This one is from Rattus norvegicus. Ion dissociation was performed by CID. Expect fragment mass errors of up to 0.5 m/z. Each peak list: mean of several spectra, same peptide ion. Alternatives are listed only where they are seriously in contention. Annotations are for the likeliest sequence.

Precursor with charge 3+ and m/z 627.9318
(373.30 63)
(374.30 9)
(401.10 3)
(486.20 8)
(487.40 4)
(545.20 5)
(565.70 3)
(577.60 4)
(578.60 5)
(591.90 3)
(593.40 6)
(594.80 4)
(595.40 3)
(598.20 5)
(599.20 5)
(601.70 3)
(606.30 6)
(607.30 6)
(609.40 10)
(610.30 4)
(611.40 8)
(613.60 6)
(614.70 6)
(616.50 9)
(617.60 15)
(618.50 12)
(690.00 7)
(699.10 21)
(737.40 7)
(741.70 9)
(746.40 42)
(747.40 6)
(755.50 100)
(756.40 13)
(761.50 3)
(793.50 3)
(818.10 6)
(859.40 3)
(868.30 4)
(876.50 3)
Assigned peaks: 373.30 y3 | 486.20 y4 | 793.50 y6 | 545.20 b9++ | 699.10 b11++ | 755.50 b12++ | 868.30 b14++ | 746.40 b12-H2O++ | 616.50 b10-H2O++ or y5-NH3 | 374.30 y3 isotope
Rank 1: LRDEDDDDDC[Carbamidomethyl]FIPEK
Reliability: very likely, 90%
Chemical formula: C77H116N20O33S; Explained intensity: 60%; Bonds covered: 4 of 14; Order not shown by the fragments: L1-D9, C10-F11, P13-E14